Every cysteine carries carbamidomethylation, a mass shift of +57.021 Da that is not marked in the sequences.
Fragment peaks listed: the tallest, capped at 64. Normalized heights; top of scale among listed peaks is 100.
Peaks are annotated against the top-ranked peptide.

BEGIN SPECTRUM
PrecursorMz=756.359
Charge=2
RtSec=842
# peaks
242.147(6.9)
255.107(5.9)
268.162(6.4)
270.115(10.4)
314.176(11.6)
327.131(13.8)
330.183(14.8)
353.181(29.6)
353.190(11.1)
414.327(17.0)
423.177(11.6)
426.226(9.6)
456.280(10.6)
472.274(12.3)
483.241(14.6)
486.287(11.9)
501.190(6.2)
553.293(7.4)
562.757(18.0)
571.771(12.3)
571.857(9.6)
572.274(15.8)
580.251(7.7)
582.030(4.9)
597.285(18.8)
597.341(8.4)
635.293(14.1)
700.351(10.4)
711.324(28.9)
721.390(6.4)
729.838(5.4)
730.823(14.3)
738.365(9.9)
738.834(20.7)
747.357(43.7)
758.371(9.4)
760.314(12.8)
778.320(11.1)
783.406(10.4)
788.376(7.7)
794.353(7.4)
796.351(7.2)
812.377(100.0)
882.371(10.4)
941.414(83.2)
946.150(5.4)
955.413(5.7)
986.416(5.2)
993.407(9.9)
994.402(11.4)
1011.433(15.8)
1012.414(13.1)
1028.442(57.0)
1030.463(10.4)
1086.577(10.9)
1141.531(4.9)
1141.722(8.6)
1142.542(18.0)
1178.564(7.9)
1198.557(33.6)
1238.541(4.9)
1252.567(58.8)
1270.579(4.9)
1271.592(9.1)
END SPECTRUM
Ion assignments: 426.226: y3 +HNR; 483.241: y4 +G; 597.285: y5 +N; 711.324: y6 +N; 812.377: y7 +T; 941.414: y8 +E; 1028.442: y9 +S; 1141.531: y10 +L; 1198.557: y11 +G; 635.293: y12++ +A; 314.176: b3 +ELA; 700.351: b7; 580.251: y5-NH3; 794.353: y7-H2O; 1011.433: y9-NH3; 562.757: y10-NH3++; 1252.567: y12-NH3; 353.181: b4-H2O; 553.293: b6-H2O; 747.357: parent-H2O++; 242.147: LAG internal
Assignment: ELAGLSETNNGHNR
Confidence: 99%
Mods: none
Chemical formula: C60H98N22O24
Theoretical neutral mass: 1510.7124 Da
Explained intensity: 57%
Bonds covered: 10 of 13
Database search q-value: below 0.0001
Precursor neutral mass: 1510.703 Da
Order not shown by the fragments: E1-L2, H12-R14

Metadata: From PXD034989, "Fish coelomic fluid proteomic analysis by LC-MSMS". Protease: trypsin. Instrument for these spectra: timsTOF Pro.